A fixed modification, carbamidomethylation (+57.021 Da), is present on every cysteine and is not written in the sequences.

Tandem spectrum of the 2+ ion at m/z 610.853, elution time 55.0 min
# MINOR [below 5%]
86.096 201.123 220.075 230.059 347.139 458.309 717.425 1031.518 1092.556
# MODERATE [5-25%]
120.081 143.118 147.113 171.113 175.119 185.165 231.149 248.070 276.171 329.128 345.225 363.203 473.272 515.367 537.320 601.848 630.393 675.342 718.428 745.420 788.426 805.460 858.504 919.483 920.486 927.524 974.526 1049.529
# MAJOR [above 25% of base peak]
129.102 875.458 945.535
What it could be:
1) FKSLDDVIKR | confident
PTMs: none
Monoisotopic mass: 1219.6925 Da
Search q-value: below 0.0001
Protein match: Aldehyde dehydrogenase 1A1 (ALDH1A1, P00352)
Position in protein: 411-420
Protein's organism: Homo sapiens
Observed mass: 1219.691 Da
Annotation: 86.096 = Imm-L/I; 120.081 = Imm-F; 175.119 = y1; 201.123 = internal SL; 276.171 = b2; 363.203 = b3; 473.272 = y8++; 515.367 = y4; 537.320 = y9++; 601.848 = prec-H2O++; 630.393 = y5; 745.420 = y6; 858.504 = y7; 927.524 = y8-H2O; 945.535 = y8

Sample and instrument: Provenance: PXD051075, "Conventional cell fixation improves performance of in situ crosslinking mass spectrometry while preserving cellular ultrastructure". Species in the dataset: Escherichia coli and Homo sapiens. Experimental condition: strain: A549; material: cells; treatment: no fixation; dose: 1 mM labeling reagent; time: 30 min labeling; medium: Ham's F-12K with 10% FBS. Proteins were cut into peptides with trypsin. Mass spectrometer Orbitrap Eclipse, fragmentation HCD.